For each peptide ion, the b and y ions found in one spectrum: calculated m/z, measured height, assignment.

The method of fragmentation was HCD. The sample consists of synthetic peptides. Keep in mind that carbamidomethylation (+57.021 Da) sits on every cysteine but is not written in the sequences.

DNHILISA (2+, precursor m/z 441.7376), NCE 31
480.220 | 100.0 <b4>
367.136 | 99.0 <b3>
177.087 | 84.0 <y2>
593.304 | 75.0 <b5>
706.388 | 9.0 <b6>
290.171 | 2.0 <y3>

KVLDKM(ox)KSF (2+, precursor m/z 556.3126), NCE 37
884.455 | 100.0 <y7>
253.118 | 56.5 <y2>
456.282 | 47.8 <b4>
166.086 | 39.1 <y1>
228.171 | 39.1 <b2>
656.344 | 39.1 <y5>
771.371 | 39.1 <y6>
381.213 | 34.8 <y3>
528.249 | 34.8 <y4>
983.523 | 34.8 <y8>
430.257 | 26.1 <b7++>
473.773 | 21.7 <b8++>
341.255 | 17.4 <b3>
584.377 | 17.4 <b5>
731.412 | 17.4 <b6>
442.731 | 13.0 <y7++>
492.265 | 8.7 <y8++>

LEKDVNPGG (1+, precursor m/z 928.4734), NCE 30
699.367 | 100.0 <b6>
585.324 | 78.0 <b5>
486.256 | 55.0 <b4>
230.114 | 43.0 <y3>
344.156 | 26.0 <y4>
686.347 | 19.0 <y7>
796.420 | 12.0 <b7>
243.134 | 7.0 <b2>
371.229 | 7.0 <b3>
853.441 | 5.0 <b8>

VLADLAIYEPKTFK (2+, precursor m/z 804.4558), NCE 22
912.483 | 100.0 <y7>
1025.567 | 64.0 <y8>
1096.604 | 64.0 <y9>
583.345 | 60.0 <b6>
698.380 | 49.0 <y12++>
620.377 | 40.0 <y5>
696.429 | 32.0 <b7>
749.419 | 32.0 <y6>
399.224 | 30.0 <b4>
512.308 | 28.0 <b5>
213.160 | 21.0 <b2>
754.922 | 15.0 <y13++>
1395.752 | 15.0 <y12>
988.535 | 14.0 <b9>
1209.688 | 14.0 <y10>
662.861 | 13.0 <y11++>
859.492 | 13.0 <b8>
605.348 | 10.0 <y10++>
284.197 | 9.0 <b3>
1324.715 | 9.0 <y11>
147.113 | 8.0 <y1>
395.229 | 7.0 <y3>
294.181 | 6.0 <y2>
1461.799 | 6.0 <b13>
731.403 | 5.0 <b13++>
1314.730 | 5.0 <b12>
548.805 | 1.0 <y9++>

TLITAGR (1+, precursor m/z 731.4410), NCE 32
215.139 | 100.0 <b2>
175.119 | 89.0 <y1>
328.223 | 43.0 <b3>
429.271 | 43.0 <b4>
303.178 | 21.0 <y3>
232.140 | 17.0 <y2>
404.225 | 16.0 <y4>
557.329 | 12.0 <b6>

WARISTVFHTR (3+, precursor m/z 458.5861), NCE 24
560.294 | 100.0 <y4>
413.226 | 67.4 <y3>
715.389 | 50.6 <b6>
814.457 | 46.1 <b7>
280.651 | 41.6 <y4++>
594.336 | 31.5 <y10++>
207.116 | 20.2 <y3++>
276.167 | 18.0 <y2>
961.525 | 15.7 <b8>
414.225 | 13.5 <b3>
330.185 | 12.4 <y5++>
175.119 | 9.0 <y1>
659.362 | 9.0 <y5>
358.198 | 7.9 <b6++>
614.341 | 7.9 <b5>
407.732 | 6.7 <b7++>
558.817 | 5.6 <y9++>
207.616 | 4.5 <b3++>
549.796 | 4.5 <b9++>
481.266 | 2.2 <b8++>
527.309 | 2.2 <b4>
600.320 | 2.2 <b10++>
760.410 | 2.2 <y6>
307.674 | 1.1 <b5++>
380.709 | 1.1 <y6++>